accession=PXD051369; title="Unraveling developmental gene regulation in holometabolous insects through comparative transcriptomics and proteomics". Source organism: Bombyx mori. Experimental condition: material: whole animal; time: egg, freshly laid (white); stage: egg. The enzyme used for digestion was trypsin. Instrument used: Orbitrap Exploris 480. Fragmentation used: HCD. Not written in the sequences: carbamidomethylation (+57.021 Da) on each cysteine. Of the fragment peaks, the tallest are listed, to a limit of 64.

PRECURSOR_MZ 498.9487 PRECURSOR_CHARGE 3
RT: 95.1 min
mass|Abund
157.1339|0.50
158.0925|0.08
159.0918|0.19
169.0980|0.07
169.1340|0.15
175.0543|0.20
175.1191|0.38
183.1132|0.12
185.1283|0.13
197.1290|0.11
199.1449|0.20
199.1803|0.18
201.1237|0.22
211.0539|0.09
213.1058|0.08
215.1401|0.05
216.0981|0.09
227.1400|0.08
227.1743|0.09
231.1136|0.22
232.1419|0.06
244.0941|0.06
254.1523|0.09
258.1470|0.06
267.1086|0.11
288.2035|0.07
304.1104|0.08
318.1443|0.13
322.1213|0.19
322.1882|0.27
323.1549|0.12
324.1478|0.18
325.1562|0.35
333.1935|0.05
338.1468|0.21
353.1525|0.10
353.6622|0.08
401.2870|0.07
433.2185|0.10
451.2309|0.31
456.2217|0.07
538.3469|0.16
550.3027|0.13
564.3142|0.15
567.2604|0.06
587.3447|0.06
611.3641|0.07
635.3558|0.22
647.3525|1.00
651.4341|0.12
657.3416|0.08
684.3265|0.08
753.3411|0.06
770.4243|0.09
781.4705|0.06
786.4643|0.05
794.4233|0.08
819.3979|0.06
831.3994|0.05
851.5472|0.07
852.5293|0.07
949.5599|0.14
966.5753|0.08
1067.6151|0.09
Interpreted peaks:
m/z 175.1191: y1 +R
m/z 288.2035: y2 +L
m/z 401.2870: y3 +I
m/z 538.3469: y4 +H
m/z 651.4341: y5 +L
m/z 851.5472: y7 +SL
m/z 966.5753: y8 +D
m/z 1067.6151: y9 +T
m/z 185.1283: b2 +AI
m/z 158.0925: y1-NH3
m/z 157.1339: a2
Best match: AINETDSLLHILR - firm, 99%
Modified residues: none; Molecular formula: C65H111N19O21; Calculated monoisotopic mass: 1493.8202 Da; Precursor error: +2.7 ppm; Intensity explained: 19%; Cleavages seen: 9 of 12; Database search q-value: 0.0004; Observed mass: 1493.824 Da